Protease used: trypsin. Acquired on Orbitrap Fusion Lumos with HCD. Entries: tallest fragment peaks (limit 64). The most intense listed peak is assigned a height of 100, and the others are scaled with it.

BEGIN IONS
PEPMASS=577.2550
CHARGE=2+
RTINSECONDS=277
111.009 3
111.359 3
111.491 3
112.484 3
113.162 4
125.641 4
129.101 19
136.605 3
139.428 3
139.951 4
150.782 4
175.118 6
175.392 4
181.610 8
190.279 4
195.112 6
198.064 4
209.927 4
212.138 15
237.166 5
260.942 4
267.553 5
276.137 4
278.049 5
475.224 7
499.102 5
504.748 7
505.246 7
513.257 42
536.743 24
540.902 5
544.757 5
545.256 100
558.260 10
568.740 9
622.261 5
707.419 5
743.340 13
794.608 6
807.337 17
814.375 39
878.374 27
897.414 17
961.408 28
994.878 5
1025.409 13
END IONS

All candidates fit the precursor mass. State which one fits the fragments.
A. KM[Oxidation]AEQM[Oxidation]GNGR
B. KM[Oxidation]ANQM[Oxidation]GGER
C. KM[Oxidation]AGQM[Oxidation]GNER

The peptide is KM[Oxidation]AGQM[Oxidation]GNER (C). Count of matched b and y ions: 5 for A, 5 for B and 7 for C.

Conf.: 0.99
Matched peaks: 545.256: precursor-64^2+, 814.375: y8-64, 961.408: y9-64, 878.374: y8, 807.337: y7, 212.138: b2-64, 1025.409: y9, 743.340: y7-64, 558.260: y5-64, 568.740: precursor-17^2+, 475.224: y4, 175.118: y1, 622.261: y5, 276.137: b2